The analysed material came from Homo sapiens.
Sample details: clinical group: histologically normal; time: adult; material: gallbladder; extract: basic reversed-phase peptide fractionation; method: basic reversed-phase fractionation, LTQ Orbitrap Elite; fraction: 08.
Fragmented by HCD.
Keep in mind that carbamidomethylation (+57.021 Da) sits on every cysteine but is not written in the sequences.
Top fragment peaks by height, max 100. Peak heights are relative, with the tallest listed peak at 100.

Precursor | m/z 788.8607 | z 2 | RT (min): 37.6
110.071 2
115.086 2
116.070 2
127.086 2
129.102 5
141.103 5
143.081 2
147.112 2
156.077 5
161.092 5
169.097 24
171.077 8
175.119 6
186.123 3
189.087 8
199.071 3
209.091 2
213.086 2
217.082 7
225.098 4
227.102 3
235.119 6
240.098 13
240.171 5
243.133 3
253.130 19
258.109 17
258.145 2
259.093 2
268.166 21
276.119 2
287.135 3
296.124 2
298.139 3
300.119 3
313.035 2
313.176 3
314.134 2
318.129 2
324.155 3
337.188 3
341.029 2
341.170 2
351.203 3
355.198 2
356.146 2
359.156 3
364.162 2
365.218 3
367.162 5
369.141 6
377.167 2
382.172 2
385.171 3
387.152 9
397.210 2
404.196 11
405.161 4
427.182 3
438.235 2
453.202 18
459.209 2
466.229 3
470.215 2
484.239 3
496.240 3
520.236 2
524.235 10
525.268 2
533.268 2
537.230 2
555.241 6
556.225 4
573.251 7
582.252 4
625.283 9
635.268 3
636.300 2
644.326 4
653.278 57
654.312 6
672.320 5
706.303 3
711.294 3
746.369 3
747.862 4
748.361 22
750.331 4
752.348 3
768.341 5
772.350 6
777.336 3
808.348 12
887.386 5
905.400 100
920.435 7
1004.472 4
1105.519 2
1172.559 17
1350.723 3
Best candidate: STSEPAVPPEEAEPH - almost certain
Mods: none | Chemical formula: C67H101N17O27 | Precursor mass error: +1.0 ppm | Backbone bonds with an ion: 11 of 14 | Species: Homo sapiens | Neutral mass: 1575.707 Da
Explained peaks: 110.071 imm(H), 141.103 int PA-28, 156.077 y1, 161.092 a2, 169.097 int PA, 171.077 b2-18, 189.087 b2, 199.071 int SE-18, 209.091 int EP-18, 217.082 int SE, 227.102 int EP, 235.119 y2-18, 253.130 y2, 258.109 b3-18, 259.093 int EE, 268.166 int PAV, 276.119 b3, 296.124 int SEP-18, 298.139 int EPA, 300.119 int TSE-18, 314.134 int SEP, 318.129 int TSE, 324.155 int PPE, 356.146 int PEE, 364.162 y3-18, 365.218 int PAVP, 377.167 a4, 382.172 y3, 385.171 int SEPA, 387.152 b4-18, 397.210 int EPAV, 405.161 b4, 427.182 int PEEA, 524.235 int PPEEA, 555.241 b6-18, 556.225 int PEEAE, 573.251 b6, 582.252 y5, 644.326 a7, 653.278 int PPEEAE, 654.312 b7-18, 672.320 b7, 711.294 y6, 808.348 y7, 887.386 y8-18, 905.400 y8, 1004.472 y9, 1172.559 y11